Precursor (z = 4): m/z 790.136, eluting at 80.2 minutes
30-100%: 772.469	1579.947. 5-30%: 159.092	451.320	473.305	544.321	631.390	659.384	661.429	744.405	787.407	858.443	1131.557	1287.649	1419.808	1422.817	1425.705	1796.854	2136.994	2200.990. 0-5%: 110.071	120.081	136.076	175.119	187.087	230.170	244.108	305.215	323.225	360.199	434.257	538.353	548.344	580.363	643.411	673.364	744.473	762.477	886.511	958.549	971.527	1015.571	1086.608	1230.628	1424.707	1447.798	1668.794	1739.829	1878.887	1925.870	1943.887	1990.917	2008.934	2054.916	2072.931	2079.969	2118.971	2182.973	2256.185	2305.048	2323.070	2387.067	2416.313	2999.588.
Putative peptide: [TMTpro]-PAWLWGAEM[Oxidation]GANEHGVC[Carbamidomethyl]IANEAINAR
Chance of being right: 99%
Other possibilities: none close
Calculated mass: 3156.5194 Da
Intensity explained: 47%
Bond coverage: 17 of 25
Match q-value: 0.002
Protein match: Secernin-1 (Scrn1, Q6AY84)
Position in protein: 73-98
Measured neutral mass: 3156.515 Da
Fragment assignments: 110.071 = immonium H | 159.092 = immonium W | 175.119 = y1 | 244.108 = WG internal | 305.215 = whole tag | 360.199 = y3 | 473.305 = b2 | 544.321 = y5 | 631.390 = a3 | 659.384 = b3 | 673.364 = y6 | 744.473 = a4 | 772.469 = b4 | 787.407 = y7 | 858.443 = y8 | 958.549 = b5 | 971.527 = y9 | 1015.571 = b6 | 1086.608 = b7 | 1131.557 = y10 | 1230.628 = y11 | 1287.649 = y12 | 1424.707 = y13 | 1425.705 = y13 isotope | 1878.887 = y18-CH4SO | 1925.870 = y18-NH3 | 2054.916 = y19-NH3 | 2182.973 = y21-NH3

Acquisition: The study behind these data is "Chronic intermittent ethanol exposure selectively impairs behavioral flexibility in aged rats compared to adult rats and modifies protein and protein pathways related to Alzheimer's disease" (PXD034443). Sample origin: Rattus norvegicus. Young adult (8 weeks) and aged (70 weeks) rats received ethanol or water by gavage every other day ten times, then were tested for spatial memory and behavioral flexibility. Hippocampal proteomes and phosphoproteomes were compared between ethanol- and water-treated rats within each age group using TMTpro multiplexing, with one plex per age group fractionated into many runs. Sample details: material: hippocampus; time: aged (70 weeks old at start); tmt mix: ethanol gavage and water gavage rats; fraction: 6. Digest: trypsin. The peptides were measured on Q Exactive HF.